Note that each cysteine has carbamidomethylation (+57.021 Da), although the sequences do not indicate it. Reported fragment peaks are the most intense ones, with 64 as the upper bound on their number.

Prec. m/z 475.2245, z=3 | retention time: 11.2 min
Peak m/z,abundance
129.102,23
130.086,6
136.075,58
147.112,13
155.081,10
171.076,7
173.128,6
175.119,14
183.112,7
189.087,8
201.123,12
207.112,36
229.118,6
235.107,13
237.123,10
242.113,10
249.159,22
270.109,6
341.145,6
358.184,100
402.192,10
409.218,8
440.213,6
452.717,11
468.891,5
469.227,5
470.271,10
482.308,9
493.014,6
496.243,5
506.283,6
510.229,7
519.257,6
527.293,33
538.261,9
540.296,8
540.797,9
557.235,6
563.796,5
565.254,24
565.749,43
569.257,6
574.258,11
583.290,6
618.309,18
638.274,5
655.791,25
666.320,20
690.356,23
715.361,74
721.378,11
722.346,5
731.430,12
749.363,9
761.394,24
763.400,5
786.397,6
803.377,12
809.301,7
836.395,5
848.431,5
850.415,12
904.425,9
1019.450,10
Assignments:
175.119 → y1+
409.218 → y3+
538.261 → y4+
666.320 → y5+
803.377 → y6+
402.192 → y6++
904.425 → y7+
452.717 → y7++
1019.450 → y8+
510.229 → y8++
574.258 → y9++
655.791 → y10++
565.254 → y9-H2O++
565.749 → y9-NH3++
249.159 → a2+
136.075 → imm(Y)
Candidate sequences:
- LYQDTHQEYAR - 0.99
Formula: C62H90N18O21 | Precursor error: -0.8 ppm | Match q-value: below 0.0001 | Source protein: Little elongation complex subunit 1 (ICE1, Q9Y2F5) | Protein positions: 108-118 | Protein's organism: Homo sapiens | Precursor neutral mass: 1422.652 Da | Order not shown by the fragments: Y9-A10
Further peaks fit a co-eluting peptide: TSAYGPPTR (2+, m/z 475.24): b2+ 189.087, y4+ 470.271, y5+ 527.293, y6+ 690.356, y7+ 761.394

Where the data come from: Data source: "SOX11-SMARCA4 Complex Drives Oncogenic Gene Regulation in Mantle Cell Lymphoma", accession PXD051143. The sample was obtained from Homo sapiens. The sample: strain: JVM2; material: nuclear protein extract; genotype: BioID2-SOX11 fusion; treatment: doxycycline 0.1 ug/mL and biotin 50 uM; time: 24 h; extract: streptavidin pull-down of biotinylated proteins. Peptides were generated by digestion with trypsin. Run on Orbitrap Fusion Lumos, fragmented with HCD.